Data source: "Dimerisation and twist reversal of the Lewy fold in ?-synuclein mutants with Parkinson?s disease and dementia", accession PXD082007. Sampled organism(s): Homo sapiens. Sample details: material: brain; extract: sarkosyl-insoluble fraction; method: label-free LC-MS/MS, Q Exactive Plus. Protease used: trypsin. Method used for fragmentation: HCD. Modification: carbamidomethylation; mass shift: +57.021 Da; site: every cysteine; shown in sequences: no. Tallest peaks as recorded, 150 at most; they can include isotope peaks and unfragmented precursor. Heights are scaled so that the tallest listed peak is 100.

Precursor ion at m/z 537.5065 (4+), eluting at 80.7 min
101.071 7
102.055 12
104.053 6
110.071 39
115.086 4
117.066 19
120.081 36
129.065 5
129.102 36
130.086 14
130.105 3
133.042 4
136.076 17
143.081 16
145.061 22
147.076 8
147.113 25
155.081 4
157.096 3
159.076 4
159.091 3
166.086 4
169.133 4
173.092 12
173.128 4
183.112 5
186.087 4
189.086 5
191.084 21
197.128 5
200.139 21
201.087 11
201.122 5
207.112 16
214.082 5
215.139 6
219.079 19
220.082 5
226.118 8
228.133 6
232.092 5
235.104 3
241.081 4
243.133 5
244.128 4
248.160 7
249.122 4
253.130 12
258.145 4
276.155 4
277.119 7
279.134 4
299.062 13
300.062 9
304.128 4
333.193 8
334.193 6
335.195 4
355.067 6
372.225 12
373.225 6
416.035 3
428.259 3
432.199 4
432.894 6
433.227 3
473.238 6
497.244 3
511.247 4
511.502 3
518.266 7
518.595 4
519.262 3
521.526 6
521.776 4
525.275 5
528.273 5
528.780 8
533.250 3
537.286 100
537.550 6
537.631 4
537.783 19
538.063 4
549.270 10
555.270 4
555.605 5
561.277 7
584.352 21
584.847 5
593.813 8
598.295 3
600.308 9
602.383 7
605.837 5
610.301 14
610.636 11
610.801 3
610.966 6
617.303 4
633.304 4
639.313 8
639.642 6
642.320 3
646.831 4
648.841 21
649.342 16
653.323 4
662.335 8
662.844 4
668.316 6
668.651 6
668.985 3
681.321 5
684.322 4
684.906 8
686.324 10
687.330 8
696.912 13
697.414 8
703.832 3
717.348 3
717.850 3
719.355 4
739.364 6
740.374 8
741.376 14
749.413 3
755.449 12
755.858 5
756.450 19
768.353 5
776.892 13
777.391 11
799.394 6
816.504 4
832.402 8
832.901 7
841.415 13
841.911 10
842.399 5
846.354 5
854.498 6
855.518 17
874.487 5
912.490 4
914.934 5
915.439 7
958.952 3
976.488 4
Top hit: SGSSFETQHHHLLHCLEK
Estimated confidence: very high, 99%
Error: -2.1 ppm
Matched intensity: 35%
Bonds covered: 13 of 17
Residues the ladder does not order: S1-G2, T7-Q8, C15-L16
Explained peaks:
| m/z | ion |
|---|---|
| 101.071 | imm Q |
| 102.055 | imm E |
| 110.071 | imm H |
| 117.066 | a2 |
| 120.081 | imm F |
| 129.102 | y1-H2O |
| 130.086 | y1-NH3 |
| 130.105 | y1-H2O isotope |
| 133.042 | imm C(cam) |
| 145.061 | b2 |
| 147.113 | y1 |
| 214.082 | b3-H2O |
| 232.092 | b3 |
| 258.145 | y2-H2O |
| 276.155 | y2 |
| 518.266 | y12 3+ |
| 518.595 | y12 3+ isotope |
| 525.275 | y8 2+ |
| 533.250 | precursor-NH3 4+ |
| 549.270 | y4 |
| 561.277 | y13 3+ |
| 593.813 | y9 2+ |
| 610.301 | y14 3+ |
| 610.636 | y14 3+ isotope |
| 610.966 | y14 3+ 2nd isotope |
| 639.313 | y15 3+ |
| 639.642 | y15 3+ isotope |
| 653.323 | y10-H2O 2+ |
| 662.335 | y10 2+ |
| 668.316 | y16 3+ |
| 668.651 | y16 3+ isotope |
| 668.985 | y16 3+ 2nd isotope |
| 686.324 | y5 |
| 687.330 | y5 isotope |
| 776.892 | y12 2+ |
| 777.391 | y12 2+ isotope |
| 832.402 | y13-H2O 2+ |
| 832.901 | y13-H2O 2+ isotope |
| 841.415 | y13 2+ |
| 841.911 | y13 2+ isotope |
| 912.490 | y7 |
| 914.934 | y14 2+ |
| 915.439 | y14 2+ isotope |